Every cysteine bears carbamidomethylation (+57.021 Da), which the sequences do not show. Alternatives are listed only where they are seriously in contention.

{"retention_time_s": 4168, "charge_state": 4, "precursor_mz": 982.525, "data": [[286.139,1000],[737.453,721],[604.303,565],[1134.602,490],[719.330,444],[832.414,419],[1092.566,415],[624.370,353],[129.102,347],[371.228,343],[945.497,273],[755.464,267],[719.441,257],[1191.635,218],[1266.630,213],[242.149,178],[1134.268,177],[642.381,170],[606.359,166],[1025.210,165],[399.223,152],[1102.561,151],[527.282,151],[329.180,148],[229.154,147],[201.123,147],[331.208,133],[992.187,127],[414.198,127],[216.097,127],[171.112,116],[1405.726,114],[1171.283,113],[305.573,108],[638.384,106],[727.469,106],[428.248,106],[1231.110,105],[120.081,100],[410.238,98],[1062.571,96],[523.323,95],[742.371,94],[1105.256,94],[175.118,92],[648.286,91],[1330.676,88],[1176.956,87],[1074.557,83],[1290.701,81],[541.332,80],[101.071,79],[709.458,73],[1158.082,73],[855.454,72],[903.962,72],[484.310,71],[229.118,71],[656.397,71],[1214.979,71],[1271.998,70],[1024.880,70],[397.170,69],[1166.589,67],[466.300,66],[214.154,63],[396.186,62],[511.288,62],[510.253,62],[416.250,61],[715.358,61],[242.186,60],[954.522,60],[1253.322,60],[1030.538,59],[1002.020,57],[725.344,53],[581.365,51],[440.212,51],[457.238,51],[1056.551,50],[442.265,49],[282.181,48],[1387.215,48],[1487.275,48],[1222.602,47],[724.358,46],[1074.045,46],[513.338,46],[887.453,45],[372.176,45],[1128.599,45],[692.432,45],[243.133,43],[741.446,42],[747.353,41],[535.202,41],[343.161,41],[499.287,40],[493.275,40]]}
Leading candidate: IGDLQSQIVSLLKAEQGSGPVSGEKDVVFLIDGSEGVR
Assignment confidence: confident
Could also be: none
PTMs: none; Chemical formula: C171H284N46O59; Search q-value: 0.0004; Species: Mus musculus
Labelled peaks: 101.07 = imm. Q; 120.08 = imm. F; 171.11 = b2; 175.12 = y1; 201.12 = int. SL; 214.15 = int. LQ-CO; 216.10 = int. QS; 229.12 = int. DL; 242.15 = int. LQ; 242.19 = int. LK; 286.14 = b3; 329.18 = int. LQS; 331.21 = y3; 371.23 = a4; 399.22 = b4; 414.20 = int. GDLQ; 428.25 = int. SQIV; 442.27 = int. LKAE; 457.24 = int. LQSQ; 499.29 = a5; 510.25 = b5-NH3; 527.28 = b5; 604.30 = y6; 719.33 = y7; 724.36 = b7-H2O; 725.34 = b7-NH3; 742.37 = b7; 832.41 = y8; 855.45 = b8; 887.45 = y26^3; 903.96 = y17^2; 945.50 = y9; 954.52 = b9; 1002.02 = y19^2; 1024.88 = y30^3; 1025.21 = y30^3+i; 1030.54 = y20^2; 1062.57 = y31^3; 1074.05 = y21^2; 1074.56 = y10-H2O; 1092.57 = y10; 1102.56 = y22^2; 1105.26 = y32^3; 1134.27 = y33^3; 1134.60 = y33^3+i; 1158.08 = y23-NH3^2; 1166.59 = y23^2; 1176.96 = y34^3; 1191.64 = y11; 1222.60 = y24-NH3^2; 1231.11 = y24^2; 1266.63 = y25^2; 1272.00 = y37^3; 1290.70 = y12; 1330.68 = y26^2; 1387.22 = y27^2; 1405.73 = y13; 1487.28 = y29^2

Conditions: Material from Mus musculus was analysed. Experimental condition: treatment: pulsed SILAC heavy lysine diet. Cleaved with trypsin. Fragmentation method: HCD.